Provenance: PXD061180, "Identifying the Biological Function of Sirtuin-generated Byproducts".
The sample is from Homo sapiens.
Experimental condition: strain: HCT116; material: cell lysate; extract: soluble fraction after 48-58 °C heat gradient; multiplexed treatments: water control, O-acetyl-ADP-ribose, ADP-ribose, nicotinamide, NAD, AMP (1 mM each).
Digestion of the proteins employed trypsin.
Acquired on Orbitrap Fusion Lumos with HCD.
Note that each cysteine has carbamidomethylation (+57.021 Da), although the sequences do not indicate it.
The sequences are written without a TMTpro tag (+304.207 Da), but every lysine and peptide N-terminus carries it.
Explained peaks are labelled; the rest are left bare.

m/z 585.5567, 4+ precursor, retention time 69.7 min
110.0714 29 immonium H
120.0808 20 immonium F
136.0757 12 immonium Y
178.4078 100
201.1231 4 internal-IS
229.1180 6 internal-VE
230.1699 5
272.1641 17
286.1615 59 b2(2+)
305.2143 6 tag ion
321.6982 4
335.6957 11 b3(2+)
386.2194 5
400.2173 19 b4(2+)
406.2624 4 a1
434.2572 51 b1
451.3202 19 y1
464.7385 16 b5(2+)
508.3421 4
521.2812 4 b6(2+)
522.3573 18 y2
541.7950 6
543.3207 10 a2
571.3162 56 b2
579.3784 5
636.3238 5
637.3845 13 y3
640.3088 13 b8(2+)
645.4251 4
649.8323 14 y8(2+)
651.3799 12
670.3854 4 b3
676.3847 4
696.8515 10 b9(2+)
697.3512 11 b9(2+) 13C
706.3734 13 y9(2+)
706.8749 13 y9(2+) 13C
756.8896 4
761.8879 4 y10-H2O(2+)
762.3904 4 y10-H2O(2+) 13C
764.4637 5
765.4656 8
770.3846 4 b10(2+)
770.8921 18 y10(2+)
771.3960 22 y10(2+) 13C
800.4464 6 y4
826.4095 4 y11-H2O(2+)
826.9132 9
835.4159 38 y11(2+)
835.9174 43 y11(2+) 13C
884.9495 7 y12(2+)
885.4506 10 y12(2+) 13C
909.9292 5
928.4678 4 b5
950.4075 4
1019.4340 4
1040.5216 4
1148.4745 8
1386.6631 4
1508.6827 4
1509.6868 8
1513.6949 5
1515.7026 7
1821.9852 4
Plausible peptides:
#1 EHVEEISELFYDAK and a sodium ion in place of a proton (+21.982 Da), position not fixed by the fragments (confidence 90%)
Species: Homo sapiens